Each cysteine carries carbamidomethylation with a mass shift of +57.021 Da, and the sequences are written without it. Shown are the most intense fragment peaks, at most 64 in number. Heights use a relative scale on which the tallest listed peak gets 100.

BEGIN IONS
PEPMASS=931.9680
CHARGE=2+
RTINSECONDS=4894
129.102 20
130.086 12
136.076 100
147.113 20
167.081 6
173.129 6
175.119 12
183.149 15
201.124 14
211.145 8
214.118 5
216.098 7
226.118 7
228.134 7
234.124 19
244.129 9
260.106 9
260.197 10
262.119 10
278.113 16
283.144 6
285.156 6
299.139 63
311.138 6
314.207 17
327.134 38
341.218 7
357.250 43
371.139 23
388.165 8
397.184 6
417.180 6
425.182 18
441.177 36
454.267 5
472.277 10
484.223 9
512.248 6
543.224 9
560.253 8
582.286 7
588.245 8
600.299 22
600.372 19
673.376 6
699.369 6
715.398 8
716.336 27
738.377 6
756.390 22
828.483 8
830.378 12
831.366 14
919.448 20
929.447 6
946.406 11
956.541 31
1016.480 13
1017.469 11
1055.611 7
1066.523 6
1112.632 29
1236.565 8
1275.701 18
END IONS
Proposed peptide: YYNFYGVGALDKDPIK (confident)
Calculated mass: 1861.9251 Da
Error: -1.9 ppm
Bonds covered: 13 of 15
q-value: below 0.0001
Order taken from the database: G8-A9
Fragment annotation:
imm(Y)	136.076
a(2)	299.139
y(3)	357.250
b(2)	327.134
b(3)	441.177
y(9)	956.541
y(11)	1112.632
y(1)	147.113
y(1)-H2O	129.102
y(5)	600.372
internal-NF-CO	234.124
y(12)	1275.701
internal-YNF	425.182
internal-YN	278.113
internal-PI-CO	183.149
y(1)-NH3	130.086
b(8)-H2O	946.406
y(2)	260.197
y(4)	472.277
internal-NF	262.119
internal-DK	244.129
y(6)	715.398
y(7)	828.483
internal-PI	211.145
a(4)	560.253
b(4)	588.245
y(10)	1055.611
internal-VGAL	341.218
internal-VGA	228.134
internal-FY-CO	283.144
internal-FY	311.138
internal-GVGA	285.156
internal-GVG	214.118
y(4)-H2O	454.267

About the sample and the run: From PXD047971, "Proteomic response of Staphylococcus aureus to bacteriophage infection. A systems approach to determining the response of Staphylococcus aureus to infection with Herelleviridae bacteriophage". The material is from Staphylococcus aureus. Sample details: strain: SA191REV (sequence type 239); material: cells; medium: LB. Protein digestion was performed with trypsin. Data were collected on Q Exactive HF.